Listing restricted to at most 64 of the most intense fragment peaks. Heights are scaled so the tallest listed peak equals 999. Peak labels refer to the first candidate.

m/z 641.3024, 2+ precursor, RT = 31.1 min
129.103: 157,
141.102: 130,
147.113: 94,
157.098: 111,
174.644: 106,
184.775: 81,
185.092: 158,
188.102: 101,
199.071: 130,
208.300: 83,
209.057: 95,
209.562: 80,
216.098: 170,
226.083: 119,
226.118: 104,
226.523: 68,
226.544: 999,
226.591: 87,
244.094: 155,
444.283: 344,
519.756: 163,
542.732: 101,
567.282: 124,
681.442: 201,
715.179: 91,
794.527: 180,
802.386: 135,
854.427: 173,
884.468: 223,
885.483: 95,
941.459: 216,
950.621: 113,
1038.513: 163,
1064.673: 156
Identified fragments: y1-18 129.103, y1 147.113, a2 216.098, b2-18 226.083, b2 244.094, y10^2 519.756, y5 567.282, y8 854.427, y9 941.459, y10 1038.513
Best hit: ENPSSSLYDAAK - 90%
Modified residues: none; Elemental formula: C54H84N14O22; Theoretical neutral mass: 1280.5885 Da; Error: +1.4 ppm; Matched intensity: 28%; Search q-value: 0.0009; Protein: CBS domain-containing protein (FOMPIDRAFT_1113854, S8G1U0); Residues: 142-153

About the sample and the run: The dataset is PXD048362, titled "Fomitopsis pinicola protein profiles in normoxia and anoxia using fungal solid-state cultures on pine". Sample organism: Fomitopsis pinicola. Shotgun proteomics compared the brown-rot fungus Fomitopsis pinicola grown in solid-state culture on pine wood under normoxia (air) and anoxia (nitrogen). The aim was to characterise the molecular changes, including wood-degrading enzymes, induced by each atmosphere. The protein sample was treated with trypsin for digestion. Acquisition was done on Orbitrap Exploris 480.